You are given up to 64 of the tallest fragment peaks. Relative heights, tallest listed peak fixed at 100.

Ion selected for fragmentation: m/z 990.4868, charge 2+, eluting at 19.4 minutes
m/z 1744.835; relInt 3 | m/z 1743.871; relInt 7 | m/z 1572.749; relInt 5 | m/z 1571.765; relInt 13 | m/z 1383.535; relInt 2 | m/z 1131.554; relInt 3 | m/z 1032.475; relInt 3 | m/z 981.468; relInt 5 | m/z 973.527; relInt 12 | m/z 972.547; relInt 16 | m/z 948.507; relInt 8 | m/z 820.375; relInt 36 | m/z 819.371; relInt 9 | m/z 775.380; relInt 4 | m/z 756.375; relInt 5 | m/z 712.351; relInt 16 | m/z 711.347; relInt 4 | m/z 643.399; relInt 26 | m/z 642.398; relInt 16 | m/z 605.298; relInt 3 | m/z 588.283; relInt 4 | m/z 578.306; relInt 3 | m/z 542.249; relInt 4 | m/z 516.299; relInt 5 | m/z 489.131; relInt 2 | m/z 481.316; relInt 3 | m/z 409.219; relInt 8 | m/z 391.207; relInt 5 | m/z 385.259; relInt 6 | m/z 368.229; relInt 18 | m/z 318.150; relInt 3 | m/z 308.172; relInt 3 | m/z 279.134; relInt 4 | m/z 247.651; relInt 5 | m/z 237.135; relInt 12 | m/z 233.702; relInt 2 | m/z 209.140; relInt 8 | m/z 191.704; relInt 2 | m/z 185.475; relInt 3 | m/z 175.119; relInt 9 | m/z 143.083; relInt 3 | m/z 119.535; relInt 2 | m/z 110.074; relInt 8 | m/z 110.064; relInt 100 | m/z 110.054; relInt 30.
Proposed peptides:
1. HVATPDEVVQEGDEVEVK (90%)
Modifications: none
Elemental formula: C84H134N22O33
Bond coverage: 5 of 17
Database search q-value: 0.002
Ion assignments: a2+ = 209.140, b2+ = 237.135, b3+ = 308.172, b4-H2O+ = 391.207, b4+ = 409.219, y7+ = 775.380, parent-H2O++ = 981.468, y10+ = 1131.554

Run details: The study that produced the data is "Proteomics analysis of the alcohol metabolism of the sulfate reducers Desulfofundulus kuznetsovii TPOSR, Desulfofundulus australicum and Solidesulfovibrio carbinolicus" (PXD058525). Sample conditions: organism: Desulfofundulus kuznetsovii; strain: TPOSR; material: cells; genotype: wild type; treatment: electron donor: butanol; dose: 5 mM; medium: sulfate basal medium with cobalt and vitamin B12; time: mid-exponential phase; setting: 55 °C. Protease for the digest: trypsin. Mass spectrometer Orbitrap Exploris 480, fragmentation HCD.